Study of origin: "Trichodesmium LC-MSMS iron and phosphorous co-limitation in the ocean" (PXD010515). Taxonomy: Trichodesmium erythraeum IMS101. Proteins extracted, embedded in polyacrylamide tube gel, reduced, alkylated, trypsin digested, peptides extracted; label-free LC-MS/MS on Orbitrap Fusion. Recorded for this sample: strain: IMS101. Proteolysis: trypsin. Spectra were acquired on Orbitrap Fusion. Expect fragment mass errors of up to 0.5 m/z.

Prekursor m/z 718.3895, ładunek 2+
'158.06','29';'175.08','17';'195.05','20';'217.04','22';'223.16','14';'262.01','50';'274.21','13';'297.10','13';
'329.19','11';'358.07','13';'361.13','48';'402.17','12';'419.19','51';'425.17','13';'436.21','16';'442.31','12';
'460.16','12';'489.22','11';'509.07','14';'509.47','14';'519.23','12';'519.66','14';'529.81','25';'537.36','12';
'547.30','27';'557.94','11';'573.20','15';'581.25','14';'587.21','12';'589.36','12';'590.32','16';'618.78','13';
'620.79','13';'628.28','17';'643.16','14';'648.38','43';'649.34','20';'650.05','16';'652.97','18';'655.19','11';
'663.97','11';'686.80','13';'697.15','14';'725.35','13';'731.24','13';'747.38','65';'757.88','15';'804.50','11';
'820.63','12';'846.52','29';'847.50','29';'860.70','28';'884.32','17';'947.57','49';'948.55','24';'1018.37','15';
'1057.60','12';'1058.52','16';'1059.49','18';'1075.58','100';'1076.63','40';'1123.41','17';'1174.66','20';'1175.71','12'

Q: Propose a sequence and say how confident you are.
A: M[Oxidation]NVQTVVTKPFR
Confidence in the match: 0.99

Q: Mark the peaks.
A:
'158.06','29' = y1-NH3;'175.08','17' = y1;'195.05','20' = unassigned;'217.04','22' = unassigned;'223.16','14' = unassigned;'262.01','50' = b2;'274.21','13' = unassigned;'297.10','13' = unassigned;
'329.19','11' = unassigned;'358.07','13' = unassigned;'361.13','48' = b3;'402.17','12' = y3-NH3;'419.19','51' = y3;'425.17','13' = unassigned;'436.21','16' = unassigned;'442.31','12' = unassigned;
'460.16','12' = unassigned;'489.22','11' = b4;'509.07','14' = unassigned;'509.47','14' = unassigned;'519.23','12' = unassigned;'519.66','14' = unassigned;'529.81','25' = unassigned;'537.36','12' = unassigned;
'547.30','27' = y4;'557.94','11' = unassigned;'573.20','15' = b5-NH3;'581.25','14' = unassigned;'587.21','12' = unassigned;'589.36','12' = unassigned;'590.32','16' = b5;'618.78','13' = unassigned;
'620.79','13' = unassigned;'628.28','17' = unassigned;'643.16','14' = unassigned;'648.38','43' = y5;'649.34','20' = y5 13C;'650.05','16' = unassigned;'652.97','18' = unassigned;'655.19','11' = unassigned;
'663.97','11' = unassigned;'686.80','13' = unassigned;'697.15','14' = unassigned;'725.35','13' = unassigned;'731.24','13' = unassigned;'747.38','65' = y6;'757.88','15' = unassigned;'804.50','11' = unassigned;
'820.63','12' = unassigned;'846.52','29' = y7;'847.50','29' = unassigned;'860.70','28' = unassigned;'884.32','17' = unassigned;'947.57','49' = y8;'948.55','24' = y8 13C;'1018.37','15' = unassigned;
'1057.60','12' = y9-H2O;'1058.52','16' = unassigned;'1059.49','18' = unassigned;'1075.58','100' = y9;'1076.63','40' = y9 13C;'1123.41','17' = unassigned;'1174.66','20' = y10;'1175.71','12' = y10 13C

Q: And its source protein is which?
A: phosphoglucomutase (alpha-D-glucose-1,6-bisphosphate-dependent) (Tery_1084, Q116X2), residues 1 to 12.

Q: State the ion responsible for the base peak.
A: You are looking at y9 at m/z 1075.58, which corresponds to the last 9 residues (QTVVTKPFR), charge 1+.

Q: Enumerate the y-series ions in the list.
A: y1, y3, y4, y5, y6, y7, y8, y9 and y10.

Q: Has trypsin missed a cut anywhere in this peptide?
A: The peptide contains none.